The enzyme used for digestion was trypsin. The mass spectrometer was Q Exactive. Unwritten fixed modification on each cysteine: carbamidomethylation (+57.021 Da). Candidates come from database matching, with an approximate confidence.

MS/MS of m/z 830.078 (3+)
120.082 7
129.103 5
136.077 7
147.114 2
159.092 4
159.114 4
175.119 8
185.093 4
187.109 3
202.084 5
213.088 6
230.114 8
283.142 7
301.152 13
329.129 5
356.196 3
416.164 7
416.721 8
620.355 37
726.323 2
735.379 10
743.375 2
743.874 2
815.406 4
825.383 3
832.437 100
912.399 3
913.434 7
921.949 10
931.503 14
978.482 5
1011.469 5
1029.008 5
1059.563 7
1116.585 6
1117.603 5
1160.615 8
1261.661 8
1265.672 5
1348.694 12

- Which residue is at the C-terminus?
  Arginine (R)

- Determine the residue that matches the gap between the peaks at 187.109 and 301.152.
  The gap comes to 114.043. The residue that fits is asparagine (N), residue mass 114.043.

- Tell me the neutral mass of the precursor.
  2487.212 Da = 3 × (m/z − 1.00728).

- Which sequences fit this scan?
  {"VSNMTIWGNHSTTQVPDFLNAR": 0.99}

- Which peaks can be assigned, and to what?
  832.437 y(7) | 620.355 y(5) | 931.503 y(8) | 301.152 b(3) | 1348.694 y(12) | 735.379 y(6) | 921.949 y(16)++ | 1160.615 y(10) | 416.721 y(7)++ | 1261.661 y(11) | 230.114 internal TQ | 175.119 y(1) | 913.434 y(16)-NH3++ | 120.082 imm(F) | 283.142 b(3)-H2O | 1059.563 y(9) | 213.088 internal PD | 1029.008 y(18)++ | 202.084 internal SN | 978.482 y(17)++ | 159.092 imm(W) | 815.406 y(7)-NH3 | 185.093 internal PD-CO | 159.114 a(2) | 187.109 b(2) | 743.874 y(13)++ isotope | 743.375 y(13)++

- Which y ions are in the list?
  y1, y5, y6, y7, y8, y9, y10, y11, y12, y13, y16, y17 and y18.